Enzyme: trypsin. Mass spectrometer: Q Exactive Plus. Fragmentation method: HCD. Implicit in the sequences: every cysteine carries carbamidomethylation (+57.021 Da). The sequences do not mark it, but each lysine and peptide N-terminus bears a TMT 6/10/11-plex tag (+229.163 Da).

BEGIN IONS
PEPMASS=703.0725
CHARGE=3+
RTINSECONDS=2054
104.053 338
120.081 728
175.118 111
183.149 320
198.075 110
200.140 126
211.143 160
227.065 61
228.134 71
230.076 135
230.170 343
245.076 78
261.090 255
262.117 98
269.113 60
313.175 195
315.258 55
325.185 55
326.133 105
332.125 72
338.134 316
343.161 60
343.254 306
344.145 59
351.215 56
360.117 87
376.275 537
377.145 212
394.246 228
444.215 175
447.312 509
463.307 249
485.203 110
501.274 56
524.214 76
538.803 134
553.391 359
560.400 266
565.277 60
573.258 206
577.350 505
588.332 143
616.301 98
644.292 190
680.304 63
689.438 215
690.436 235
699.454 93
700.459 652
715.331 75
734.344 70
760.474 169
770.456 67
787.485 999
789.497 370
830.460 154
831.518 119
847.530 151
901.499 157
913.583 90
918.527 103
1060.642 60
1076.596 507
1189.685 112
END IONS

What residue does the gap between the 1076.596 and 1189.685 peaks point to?
The gap amounts to 113.089; the matching residue is leucine or isoleucine (L/I) at residue mass 113.084.

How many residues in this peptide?
Residues: 14.

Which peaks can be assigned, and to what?
y_1 +K 376.28; y_2 +S 463.31; y_3 +N 577.35; y_4 +L 690.44; y_5 +P 787.49; y_5++ 394.25; y_6 +M 918.53; b_1 +L 343.25; b_3 +PL 553.39; b_4 +F 700.46; b_5 +F 847.53; b_7 +ND 1076.60; b_8 +L 1189.69; y_5-NH3 770.46; y_6-NH3 901.50; a_1 315.26; int(PL-CO) 183.15; int(LN-CO) 200.14; int(PL) 211.14; int(LN) 228.13; int(ND) 230.08; int(FN) 262.12; int(PLN) 325.19; int(NDL) 343.16; int(FND) 377.15; int(FFND) 524.21; imm. M 104.05; imm. F 120.08; cleaved tag 230.17

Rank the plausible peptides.
LPLFFNDLMPLNSK [99%]

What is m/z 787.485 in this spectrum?
It is y_5 at m/z 787.485: the last 5 residues (PLNSK), charge 1+.

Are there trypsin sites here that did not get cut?
None were missed.